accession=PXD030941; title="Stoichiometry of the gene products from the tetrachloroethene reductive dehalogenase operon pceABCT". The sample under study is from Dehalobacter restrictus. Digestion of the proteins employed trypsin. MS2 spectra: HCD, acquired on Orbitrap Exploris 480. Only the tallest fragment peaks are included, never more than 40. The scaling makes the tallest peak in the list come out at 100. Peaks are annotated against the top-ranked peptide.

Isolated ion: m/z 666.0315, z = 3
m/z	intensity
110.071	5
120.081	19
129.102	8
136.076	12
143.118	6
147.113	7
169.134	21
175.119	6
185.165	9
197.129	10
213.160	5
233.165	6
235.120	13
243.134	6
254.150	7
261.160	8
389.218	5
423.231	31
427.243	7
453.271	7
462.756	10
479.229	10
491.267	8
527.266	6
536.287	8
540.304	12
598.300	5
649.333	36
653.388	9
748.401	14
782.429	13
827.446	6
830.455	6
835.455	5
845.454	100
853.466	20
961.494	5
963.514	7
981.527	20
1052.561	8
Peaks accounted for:
y1 147.113
y4 479.229
y6 649.333
y7 748.401
y8 845.454
y8^2+ 423.231
b5 540.304
b6 653.388
b7 782.429
b8 853.466
b10 981.527
b11 1052.561
y1-H2O 129.102
y8-H2O 827.446
b8-H2O 835.455
b10-H2O 963.514
internal VP-CO 169.134
internal VP 197.129
internal IE 243.134
internal PVG 254.150
internal PIEL 453.271
internal PVGLC(cam) 527.266
internal PVGLC(cam)A 598.300
Match: SPIELIEAAGAVPVGLC(cam)ATK 98%
Formula: C88H150N22O28S | Theoretical neutral mass: 1995.0711 Da | Precursor mass error: +0.8 ppm | Bonds covered: 11 of 19 | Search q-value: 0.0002 | Protein match: 2-hydroxyacyl-CoA dehydratase (GQ588_12615, A0A857DJ96) | Location: 38-57 | Species: Dehalobacter restrictus | Neutral mass: 1995.073 Da | Termini: one end was not made by the enzyme | Stretches of unproven order: S1-L5, A9-G10, G15-L16, C17-T19